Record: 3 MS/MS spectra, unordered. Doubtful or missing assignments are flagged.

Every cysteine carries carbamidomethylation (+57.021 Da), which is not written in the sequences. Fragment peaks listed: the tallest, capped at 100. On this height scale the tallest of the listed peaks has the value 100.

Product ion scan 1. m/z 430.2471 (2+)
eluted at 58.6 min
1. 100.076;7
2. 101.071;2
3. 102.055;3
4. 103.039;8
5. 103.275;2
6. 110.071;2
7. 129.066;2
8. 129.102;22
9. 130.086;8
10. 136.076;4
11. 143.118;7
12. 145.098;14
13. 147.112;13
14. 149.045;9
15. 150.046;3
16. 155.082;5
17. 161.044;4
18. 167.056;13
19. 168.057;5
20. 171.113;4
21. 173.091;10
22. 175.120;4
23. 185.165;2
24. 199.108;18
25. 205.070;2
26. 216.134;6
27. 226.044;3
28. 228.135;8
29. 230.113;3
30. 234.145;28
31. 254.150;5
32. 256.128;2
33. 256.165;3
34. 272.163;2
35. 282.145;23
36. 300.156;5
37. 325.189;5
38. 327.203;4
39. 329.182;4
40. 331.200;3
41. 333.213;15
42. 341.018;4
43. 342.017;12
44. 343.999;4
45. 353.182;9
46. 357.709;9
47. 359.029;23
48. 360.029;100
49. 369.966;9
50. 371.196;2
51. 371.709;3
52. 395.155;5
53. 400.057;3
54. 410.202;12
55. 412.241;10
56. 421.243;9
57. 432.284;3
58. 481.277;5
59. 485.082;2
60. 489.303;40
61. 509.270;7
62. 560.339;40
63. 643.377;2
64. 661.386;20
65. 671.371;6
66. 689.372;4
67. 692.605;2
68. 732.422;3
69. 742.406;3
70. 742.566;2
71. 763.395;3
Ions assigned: y1 = 147.112 | y2 = 234.145 | y3 = 333.213 | y4 = 432.284 | y5 = 489.303 | y6 = 560.339 | y7 = 661.386 | y7++ = 331.200 | y8 = 732.422 | b2 = 199.108 | b3 = 300.156 | b4 = 371.196 | y1-H2O = 129.102 | y1-NH3 = 130.086 | y2-H2O = 216.134 | y7-H2O = 643.377 | y8-H2O++ = 357.709 | b3-H2O = 282.145 | b4-H2O = 353.182 | b5-H2O = 410.202 | b6-H2O = 509.270 | a1 = 100.076 | a2 = 171.113 | a3 = 272.163 | p-H2O++ = 421.243 | internal AG-CO = 101.071 | internal AG = 129.066 | internal AT-CO = 145.098 | internal AT-H2O = 155.082 | internal AT = 173.091 | internal AGV = 228.135 | internal TAG = 230.113 | internal GVV = 256.165 | internal AGVV = 327.203 | internal TAGV = 329.182
Proposed sequence: [+27.9949]-VATAGVVSK (confidence 80%)

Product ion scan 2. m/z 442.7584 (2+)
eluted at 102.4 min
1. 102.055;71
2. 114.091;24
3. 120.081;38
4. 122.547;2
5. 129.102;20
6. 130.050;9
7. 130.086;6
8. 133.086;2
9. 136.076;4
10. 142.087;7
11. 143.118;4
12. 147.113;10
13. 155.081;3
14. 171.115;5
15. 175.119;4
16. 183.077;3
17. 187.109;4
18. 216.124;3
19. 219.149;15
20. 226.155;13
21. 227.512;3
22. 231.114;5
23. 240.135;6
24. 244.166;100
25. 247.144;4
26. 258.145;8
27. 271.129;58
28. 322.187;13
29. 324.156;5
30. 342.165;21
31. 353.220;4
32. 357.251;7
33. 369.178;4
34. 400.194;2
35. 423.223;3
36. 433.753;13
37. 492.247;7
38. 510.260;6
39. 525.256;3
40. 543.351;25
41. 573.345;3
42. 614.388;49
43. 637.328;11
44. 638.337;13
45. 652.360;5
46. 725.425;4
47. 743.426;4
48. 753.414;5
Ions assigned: y1 = 147.113 | y2 = 244.166 | y3 = 357.251 | y5 = 543.351 | y6 = 614.388 | y7 = 743.426 | b1 = 142.087 | b2 = 271.129 | b3 = 342.165 | y1-H2O = 129.102 | y1-NH3 = 130.086 | y2-H2O = 226.155 | y7-H2O = 725.425 | b3-H2O = 324.156 | b4-H2O = 423.223 | b5-H2O = 510.260 | a1 = 114.091 | p-H2O++ = 433.753 | internal AV-CO = 143.118 | internal AV = 171.115 | internal VS = 187.109 | internal AVS-H2O = 240.135 | internal AVS = 258.145 | imm E = 102.055
Proposed sequence: [+27.9949]-IEAVSLPK (confidence 80%)

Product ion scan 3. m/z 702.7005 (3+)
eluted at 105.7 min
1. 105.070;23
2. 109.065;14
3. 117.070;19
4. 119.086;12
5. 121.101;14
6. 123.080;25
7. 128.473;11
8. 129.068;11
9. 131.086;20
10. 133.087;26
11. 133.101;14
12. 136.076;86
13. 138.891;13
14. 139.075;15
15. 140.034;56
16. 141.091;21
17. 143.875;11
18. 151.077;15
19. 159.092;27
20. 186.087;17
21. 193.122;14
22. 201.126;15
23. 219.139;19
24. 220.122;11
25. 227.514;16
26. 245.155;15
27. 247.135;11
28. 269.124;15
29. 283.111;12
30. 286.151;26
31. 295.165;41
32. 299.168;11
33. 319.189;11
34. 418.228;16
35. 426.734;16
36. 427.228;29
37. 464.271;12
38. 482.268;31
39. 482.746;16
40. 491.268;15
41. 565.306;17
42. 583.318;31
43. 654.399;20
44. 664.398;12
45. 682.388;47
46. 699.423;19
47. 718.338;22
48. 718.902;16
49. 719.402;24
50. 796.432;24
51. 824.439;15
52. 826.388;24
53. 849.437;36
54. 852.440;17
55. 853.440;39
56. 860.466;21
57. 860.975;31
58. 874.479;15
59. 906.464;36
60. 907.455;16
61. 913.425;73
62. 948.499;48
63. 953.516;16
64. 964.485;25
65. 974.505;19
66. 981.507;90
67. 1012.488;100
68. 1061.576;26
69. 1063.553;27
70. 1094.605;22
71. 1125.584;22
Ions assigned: y2 = 295.165 | y6 = 826.388 | y7 = 913.425 | y8 = 1012.488 | y9 = 1125.584 | b2 = 286.151 | b4 = 482.268 | b5 = 583.318 | b6 = 682.388 | b7 = 796.432 | b8 = 853.440 | b8++ = 427.228 | b9 = 981.507 | b9++ = 491.268 | b10 = 1094.605 | b13++ = 718.902 | b16++ = 906.464 | y8-CH4SO = 948.499 | y9-CH4SO = 1061.576 | b2-NH3 = 269.124 | b5-H2O = 565.306 | b8-H2O++ = 418.228 | b9-NH3 = 964.485 | b9-NH3++ = 482.746 | b15-NH3++ = 824.439 | a9 = 953.516 | internal GQ = 186.087 | internal GQI = 299.168 | imm Y = 136.076 | b13++ iso1 = 719.402
Proposed sequence: ERPVTVNGQIVSRPMM[+15.9949]YL (confidence 50%); else ERPVTVNGQIVSRPM[+15.9949]MYL (confidence 45%)
The peaks do not settle the modification site.

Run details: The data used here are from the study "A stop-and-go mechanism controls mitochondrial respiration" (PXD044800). The specimen is from Saccharomyces cerevisiae. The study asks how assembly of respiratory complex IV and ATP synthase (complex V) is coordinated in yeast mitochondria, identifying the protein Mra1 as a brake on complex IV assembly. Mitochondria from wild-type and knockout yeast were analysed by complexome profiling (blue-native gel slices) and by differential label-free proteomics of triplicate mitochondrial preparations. Conditions of this sample: material: mitochondria. The proteins were cleaved with trypsin. Instrument = Orbitrap Exploris 480.